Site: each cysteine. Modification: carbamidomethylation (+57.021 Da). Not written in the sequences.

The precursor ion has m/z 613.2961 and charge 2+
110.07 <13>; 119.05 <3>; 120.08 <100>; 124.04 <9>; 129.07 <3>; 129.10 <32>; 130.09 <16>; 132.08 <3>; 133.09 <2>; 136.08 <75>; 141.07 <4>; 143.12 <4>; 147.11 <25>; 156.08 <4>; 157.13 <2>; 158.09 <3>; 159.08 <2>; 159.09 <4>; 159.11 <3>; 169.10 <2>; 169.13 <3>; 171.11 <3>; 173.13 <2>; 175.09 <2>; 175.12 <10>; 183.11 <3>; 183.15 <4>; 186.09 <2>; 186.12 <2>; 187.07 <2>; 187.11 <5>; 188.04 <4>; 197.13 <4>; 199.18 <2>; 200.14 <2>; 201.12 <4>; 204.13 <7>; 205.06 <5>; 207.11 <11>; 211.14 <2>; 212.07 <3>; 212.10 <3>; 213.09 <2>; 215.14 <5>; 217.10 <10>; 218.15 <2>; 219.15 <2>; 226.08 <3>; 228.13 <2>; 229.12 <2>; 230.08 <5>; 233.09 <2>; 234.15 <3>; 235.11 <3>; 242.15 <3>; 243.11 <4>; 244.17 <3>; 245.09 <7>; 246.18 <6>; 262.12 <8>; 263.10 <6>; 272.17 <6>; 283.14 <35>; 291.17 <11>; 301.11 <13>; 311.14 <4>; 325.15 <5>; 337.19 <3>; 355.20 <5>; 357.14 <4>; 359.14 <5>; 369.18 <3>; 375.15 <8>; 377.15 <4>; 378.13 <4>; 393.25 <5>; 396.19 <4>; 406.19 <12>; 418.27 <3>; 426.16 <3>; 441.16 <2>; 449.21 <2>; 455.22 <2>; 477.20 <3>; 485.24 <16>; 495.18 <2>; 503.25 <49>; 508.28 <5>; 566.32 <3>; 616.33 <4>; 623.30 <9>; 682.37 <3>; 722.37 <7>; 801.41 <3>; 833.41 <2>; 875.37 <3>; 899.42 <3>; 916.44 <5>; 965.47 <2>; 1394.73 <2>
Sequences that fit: {"FNNQVDDFVK": "confident, 99%"}
Mods: none
Molecular formula: C55H80N14O18
Calculated monoisotopic mass: 1224.5775 Da
Precursor mass error: +0.1 ppm
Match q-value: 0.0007
Source protein: Protein unc-45 homolog B (LOC118274680, A0A2H1V0Z9)
Measured neutral mass: 1224.578 Da
Stretches of unproven order: F1-N2, N3-Q4
Fragment ions:
y1 +K 147.11
y2 +V 246.18
y3 +F 393.25
y4 +D 508.28
y5 +D 623.30
y6 +V 722.37
b2 +FN 262.12
y1-H2O 129.10
y1-NH3 130.09
y7-NH3 833.41
b2-NH3 245.09
b3-NH3 359.14
int. DDF 378.13
int. VDDF 477.20
F immonium 120.08

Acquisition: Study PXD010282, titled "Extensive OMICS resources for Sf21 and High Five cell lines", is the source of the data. Species listed for the study: Spodoptera frugiperda and Trichoplusia ni. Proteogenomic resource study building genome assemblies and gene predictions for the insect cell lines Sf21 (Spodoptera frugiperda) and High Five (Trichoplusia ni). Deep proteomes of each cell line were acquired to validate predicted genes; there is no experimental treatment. Digestion: trypsin. Processing: isotope clusters collapsed and converted to charge 1; other peaks left as measured.